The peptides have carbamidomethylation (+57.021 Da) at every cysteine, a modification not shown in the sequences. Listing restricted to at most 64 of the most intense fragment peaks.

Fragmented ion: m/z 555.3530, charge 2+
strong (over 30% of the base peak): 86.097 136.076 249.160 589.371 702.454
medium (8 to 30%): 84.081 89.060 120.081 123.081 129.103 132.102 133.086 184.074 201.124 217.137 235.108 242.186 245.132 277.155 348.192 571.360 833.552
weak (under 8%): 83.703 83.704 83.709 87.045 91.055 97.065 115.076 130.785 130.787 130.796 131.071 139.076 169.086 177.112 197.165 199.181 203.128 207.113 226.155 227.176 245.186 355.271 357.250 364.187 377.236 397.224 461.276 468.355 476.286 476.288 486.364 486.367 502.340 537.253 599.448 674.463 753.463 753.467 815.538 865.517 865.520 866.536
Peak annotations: 132.102 y1 +L, 245.186 y2 +L, 486.364 y4 +KI, 599.448 y5 +I, 833.552 y7 +SF, 277.155 b2 +YL, 364.187 b3 +S, 865.517 b7, 227.176 y2-H2O, 468.355 y4-H2O, 815.538 y7-H2O, 249.160 a2, 201.124 int LS, 207.113 int SF-CO, 235.108 int SF, 242.186 int IK, 348.192 int LSF, 355.271 int IKI, 461.276 int LSFI, 476.288 int SFIK, 502.340 int FIKI, 84.081 imm. K-NH3, 86.097 imm. L/I, 120.081 imm. F, 136.076 imm. Y
Match: YLSFIKILL (prob. 99%)
Mods: none
Chemical formula: C57H92N10O12
Precursor neutral mass: 1108.691 Da
Order not shown by the fragments: Y1-L2, K6-I7

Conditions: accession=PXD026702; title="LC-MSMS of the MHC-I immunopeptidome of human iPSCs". Origin (species): Homo sapiens. Keep in mind that nobody digested this sample with a protease before measuring it. Instrument | Q Exactive HF.